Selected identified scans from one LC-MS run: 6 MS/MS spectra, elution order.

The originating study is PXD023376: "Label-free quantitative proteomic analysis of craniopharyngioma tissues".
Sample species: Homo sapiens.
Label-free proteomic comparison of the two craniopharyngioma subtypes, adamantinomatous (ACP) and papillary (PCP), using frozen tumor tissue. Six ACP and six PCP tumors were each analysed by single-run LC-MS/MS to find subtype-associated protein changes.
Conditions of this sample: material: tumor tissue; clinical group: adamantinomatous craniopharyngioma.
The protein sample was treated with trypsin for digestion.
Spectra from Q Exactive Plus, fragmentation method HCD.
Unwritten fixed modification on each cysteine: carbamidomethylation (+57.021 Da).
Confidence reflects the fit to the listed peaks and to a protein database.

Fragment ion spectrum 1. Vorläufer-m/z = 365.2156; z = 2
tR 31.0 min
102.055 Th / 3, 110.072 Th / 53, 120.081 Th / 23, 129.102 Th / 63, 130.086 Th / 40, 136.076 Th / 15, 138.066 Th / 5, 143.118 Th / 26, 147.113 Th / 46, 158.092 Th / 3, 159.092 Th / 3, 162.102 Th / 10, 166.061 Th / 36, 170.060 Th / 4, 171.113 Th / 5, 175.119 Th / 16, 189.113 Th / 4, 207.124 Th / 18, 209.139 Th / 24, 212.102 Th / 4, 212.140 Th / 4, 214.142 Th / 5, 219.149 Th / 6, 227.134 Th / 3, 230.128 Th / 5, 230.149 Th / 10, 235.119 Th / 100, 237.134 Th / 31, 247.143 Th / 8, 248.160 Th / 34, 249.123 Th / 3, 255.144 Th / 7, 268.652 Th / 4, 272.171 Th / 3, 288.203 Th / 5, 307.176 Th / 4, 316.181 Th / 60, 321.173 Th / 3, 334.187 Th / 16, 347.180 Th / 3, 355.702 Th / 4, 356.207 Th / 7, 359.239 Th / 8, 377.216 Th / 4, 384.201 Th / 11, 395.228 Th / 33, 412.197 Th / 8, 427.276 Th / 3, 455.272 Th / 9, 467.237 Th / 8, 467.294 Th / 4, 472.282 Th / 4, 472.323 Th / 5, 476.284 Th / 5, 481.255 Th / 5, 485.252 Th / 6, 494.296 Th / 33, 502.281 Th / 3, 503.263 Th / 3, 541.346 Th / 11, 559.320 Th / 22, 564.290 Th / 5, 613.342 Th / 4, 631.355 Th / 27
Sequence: GISSLPR
Chance of being right: 0.85
Modified residues: none; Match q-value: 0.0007
Fragment matches: 175.119 (y1 +R); 272.171 (y2 +P); 559.320 (y5 +SSL); 171.113 (b2 +GI); 158.092 (y1-NH3); 255.144 (y2-NH3); 143.118 (a2); 230.149 (a3); 356.207 (prec-H2O++)

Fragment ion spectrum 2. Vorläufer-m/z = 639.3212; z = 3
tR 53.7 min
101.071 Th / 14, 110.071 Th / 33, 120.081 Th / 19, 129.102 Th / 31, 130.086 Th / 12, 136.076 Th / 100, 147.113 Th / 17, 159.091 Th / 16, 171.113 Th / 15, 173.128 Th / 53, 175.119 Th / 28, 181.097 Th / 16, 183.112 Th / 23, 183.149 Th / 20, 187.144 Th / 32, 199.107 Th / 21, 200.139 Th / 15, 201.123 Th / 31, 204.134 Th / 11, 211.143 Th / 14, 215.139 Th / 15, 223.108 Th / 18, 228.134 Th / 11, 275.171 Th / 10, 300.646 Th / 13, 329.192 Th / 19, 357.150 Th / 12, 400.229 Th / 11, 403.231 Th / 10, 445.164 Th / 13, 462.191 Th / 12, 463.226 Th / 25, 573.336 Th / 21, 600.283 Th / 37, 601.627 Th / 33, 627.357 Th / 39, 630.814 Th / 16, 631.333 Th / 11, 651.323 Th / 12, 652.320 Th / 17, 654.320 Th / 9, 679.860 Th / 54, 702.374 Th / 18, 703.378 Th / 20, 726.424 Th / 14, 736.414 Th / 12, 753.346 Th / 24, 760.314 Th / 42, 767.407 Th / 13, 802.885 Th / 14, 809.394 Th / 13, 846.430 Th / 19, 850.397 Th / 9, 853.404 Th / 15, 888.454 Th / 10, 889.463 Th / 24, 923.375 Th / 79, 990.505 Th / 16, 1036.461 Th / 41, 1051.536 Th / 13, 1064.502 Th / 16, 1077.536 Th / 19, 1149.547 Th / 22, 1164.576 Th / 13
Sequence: LPTVNNQLIYCHSNSR
Chance of being right: 0.99
Modified residues: only the fixed ones; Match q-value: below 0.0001
Fragment matches: 175.119 (y1 +R); 463.226 (y4 +SNS); 600.283 (y5 +H); 300.646 (y5++); 760.314 (y6 +C); 923.375 (y7 +Y); 462.191 (y7++); 1036.461 (y8 +I); 1149.547 (y9 +L); 753.346 (y12++ +NNQ); 802.885 (y13++ +V); 853.404 (y14++ +T); 601.627 (y15+++ +P); 211.143 (b2 +LP); 767.407 (b7); 223.108 (y4-H2O++); 183.149 (a2); 357.150 (internal NNQ); 654.320 (internal PTVNNQ); 101.071 (immonium Q); 110.071 (immonium H); 136.076 (immonium Y)
Likely also present: LSSTWEGIQAGK, charge 2, m/z 638.83; its peaks: 147.113 (y1); 201.123 (b2); 204.134 (y2); 275.171 (y3); 403.231 (y4); 573.336 (y6); 702.374 (y7); 888.454 (y8)

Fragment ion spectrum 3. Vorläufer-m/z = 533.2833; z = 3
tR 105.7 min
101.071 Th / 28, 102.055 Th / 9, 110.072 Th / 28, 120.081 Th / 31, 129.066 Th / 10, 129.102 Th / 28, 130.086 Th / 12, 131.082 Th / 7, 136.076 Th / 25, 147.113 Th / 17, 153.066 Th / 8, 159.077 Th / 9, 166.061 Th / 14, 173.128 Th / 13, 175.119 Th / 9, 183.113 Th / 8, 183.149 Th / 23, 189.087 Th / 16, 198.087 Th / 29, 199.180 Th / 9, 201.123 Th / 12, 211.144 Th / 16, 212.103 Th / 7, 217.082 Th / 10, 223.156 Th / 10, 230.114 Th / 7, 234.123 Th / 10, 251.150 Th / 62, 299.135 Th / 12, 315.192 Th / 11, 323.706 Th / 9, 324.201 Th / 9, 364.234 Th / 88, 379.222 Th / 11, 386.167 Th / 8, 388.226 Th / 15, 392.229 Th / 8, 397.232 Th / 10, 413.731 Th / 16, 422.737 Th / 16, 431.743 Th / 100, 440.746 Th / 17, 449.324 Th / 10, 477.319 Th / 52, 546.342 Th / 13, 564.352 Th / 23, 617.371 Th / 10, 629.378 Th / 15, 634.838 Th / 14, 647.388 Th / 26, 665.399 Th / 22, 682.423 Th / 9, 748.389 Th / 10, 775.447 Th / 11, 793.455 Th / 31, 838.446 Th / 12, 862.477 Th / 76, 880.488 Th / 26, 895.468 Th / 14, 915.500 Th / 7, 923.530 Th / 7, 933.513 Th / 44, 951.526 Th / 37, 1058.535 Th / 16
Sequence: ISEPLYFMDNLKK
Chance of being right: 0.90
Modified residues: none; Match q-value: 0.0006
Fragment matches: 147.113 (y1 +K); 895.468 (y7); 1058.535 (y8 +Y); 634.838 (y10++ +PL); 201.123 (b2 +IS); 129.102 (y1-H2O); 130.086 (y1-NH3); 183.113 (b2-H2O); 173.128 (a2); 102.055 (immonium E); 120.081 (immonium F); 136.076 (immonium Y)

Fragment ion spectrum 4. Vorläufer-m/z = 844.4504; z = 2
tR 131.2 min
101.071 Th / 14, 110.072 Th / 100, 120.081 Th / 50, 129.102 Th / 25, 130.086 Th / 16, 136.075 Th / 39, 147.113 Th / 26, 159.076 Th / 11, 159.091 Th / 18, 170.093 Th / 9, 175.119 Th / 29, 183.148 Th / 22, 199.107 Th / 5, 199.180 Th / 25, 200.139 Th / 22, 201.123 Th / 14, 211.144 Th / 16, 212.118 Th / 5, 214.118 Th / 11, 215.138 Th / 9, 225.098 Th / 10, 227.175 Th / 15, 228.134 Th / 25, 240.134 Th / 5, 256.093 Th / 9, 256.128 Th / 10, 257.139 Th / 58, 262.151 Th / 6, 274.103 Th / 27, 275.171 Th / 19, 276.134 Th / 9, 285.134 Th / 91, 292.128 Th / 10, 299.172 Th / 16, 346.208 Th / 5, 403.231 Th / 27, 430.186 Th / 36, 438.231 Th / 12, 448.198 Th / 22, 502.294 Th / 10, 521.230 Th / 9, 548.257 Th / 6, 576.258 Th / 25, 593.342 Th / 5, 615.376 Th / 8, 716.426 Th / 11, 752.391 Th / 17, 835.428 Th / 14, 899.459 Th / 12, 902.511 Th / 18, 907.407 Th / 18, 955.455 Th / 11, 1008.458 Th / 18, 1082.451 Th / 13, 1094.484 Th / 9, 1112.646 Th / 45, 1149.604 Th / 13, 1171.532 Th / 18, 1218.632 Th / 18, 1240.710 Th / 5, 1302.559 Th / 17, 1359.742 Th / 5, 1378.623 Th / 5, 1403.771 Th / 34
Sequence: HFYQPIWTLVGAGAK
Chance of being right: 0.99
Modified residues: none; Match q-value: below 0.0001
Fragment matches: 147.113 (y1 +K); 275.171 (y3 +GA); 346.208 (y4 +A); 403.231 (y5 +G); 502.294 (y6 +V); 615.376 (y7 +L); 716.426 (y8 +T); 902.511 (y9 +W); 1112.646 (y11 +PI); 1240.710 (y12 +Q); 1403.771 (y13 +Y); 285.134 (b2 +HF); 448.198 (b3 +Y); 576.258 (b4 +Q); 129.102 (y1-H2O); 130.086 (y1-NH3); 200.139 (y2-H2O); 201.123 (y2-NH3); 430.186 (b3-H2O); 955.455 (b7-NH3); 257.139 (a2); 548.257 (a4); 183.148 (internal PI-CO); 211.144 (internal PI); 215.138 (internal TL); 228.134 (internal VGA); 292.128 (internal YQ); 101.071 (immonium Q); 110.072 (immonium H); 120.081 (immonium F); 136.075 (immonium Y); 159.091 (immonium W)

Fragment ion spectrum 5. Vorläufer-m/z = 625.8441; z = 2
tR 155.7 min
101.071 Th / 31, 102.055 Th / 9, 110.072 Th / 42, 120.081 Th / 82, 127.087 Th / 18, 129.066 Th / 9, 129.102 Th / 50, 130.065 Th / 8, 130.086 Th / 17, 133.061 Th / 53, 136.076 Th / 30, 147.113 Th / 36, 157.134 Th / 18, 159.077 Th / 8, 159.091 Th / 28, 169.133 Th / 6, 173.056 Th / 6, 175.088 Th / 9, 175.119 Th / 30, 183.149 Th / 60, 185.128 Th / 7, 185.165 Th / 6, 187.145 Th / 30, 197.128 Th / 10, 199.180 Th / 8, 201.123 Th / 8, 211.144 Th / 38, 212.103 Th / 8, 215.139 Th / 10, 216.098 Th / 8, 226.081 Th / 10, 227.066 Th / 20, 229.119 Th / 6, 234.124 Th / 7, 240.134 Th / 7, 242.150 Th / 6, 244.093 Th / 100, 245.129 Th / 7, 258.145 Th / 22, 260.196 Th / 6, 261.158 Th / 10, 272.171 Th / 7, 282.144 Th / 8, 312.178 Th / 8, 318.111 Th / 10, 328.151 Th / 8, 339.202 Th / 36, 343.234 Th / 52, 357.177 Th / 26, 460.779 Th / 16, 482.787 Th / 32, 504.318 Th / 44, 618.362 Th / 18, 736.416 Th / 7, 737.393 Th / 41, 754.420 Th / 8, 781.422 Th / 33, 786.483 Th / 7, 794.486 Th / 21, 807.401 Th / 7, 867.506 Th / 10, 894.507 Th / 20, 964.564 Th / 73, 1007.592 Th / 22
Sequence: DQLLYNPFLK
Chance of being right: 0.99
Modified residues: none; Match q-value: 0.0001
Fragment matches: 147.113 (y1 +K); 260.196 (y2 +L); 504.318 (y4 +PF); 618.362 (y5 +N); 781.422 (y6 +Y); 894.507 (y7 +L); 1007.592 (y8 +L); 244.093 (b2 +DQ); 357.177 (b3 +L); 129.102 (y1-H2O); 130.086 (y1-NH3); 226.081 (b2-H2O); 227.066 (b2-NH3); 216.098 (a2); 101.071 (immonium Q); 120.081 (immonium F); 136.076 (immonium Y)

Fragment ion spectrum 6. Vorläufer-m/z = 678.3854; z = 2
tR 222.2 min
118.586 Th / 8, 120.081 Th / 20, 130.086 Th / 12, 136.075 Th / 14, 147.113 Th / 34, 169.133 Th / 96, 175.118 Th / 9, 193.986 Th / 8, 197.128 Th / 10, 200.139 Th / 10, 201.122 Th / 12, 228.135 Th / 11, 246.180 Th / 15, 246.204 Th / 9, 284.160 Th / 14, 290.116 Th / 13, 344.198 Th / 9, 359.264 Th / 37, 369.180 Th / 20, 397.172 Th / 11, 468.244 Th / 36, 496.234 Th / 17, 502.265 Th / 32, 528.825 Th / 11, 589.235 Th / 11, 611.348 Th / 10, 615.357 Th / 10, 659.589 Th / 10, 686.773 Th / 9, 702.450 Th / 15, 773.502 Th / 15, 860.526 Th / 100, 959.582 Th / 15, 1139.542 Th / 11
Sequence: [-17.0265]-QTSPVSAMLVLVK
Chance of being right: 0.99
Modified residues: cyclisation to pyroglutamate on the N-terminus; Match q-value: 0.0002
Fragment matches: 147.113 (y1 +K); 246.180 (y2 +V); 359.264 (y3 +L); 702.450 (y6 +MLV); 773.502 (y7 +A); 860.526 (y8 +S); 959.582 (y9 +V); 528.825 (y10++ +P); 397.172 (b4); 496.234 (b5 +V); 130.086 (y1-NH3); 468.244 (a5); 169.133 (internal PV-CO); 197.128 (internal PV); 284.160 (internal SPV); 290.116 (internal SAM); 344.198 (internal MLV)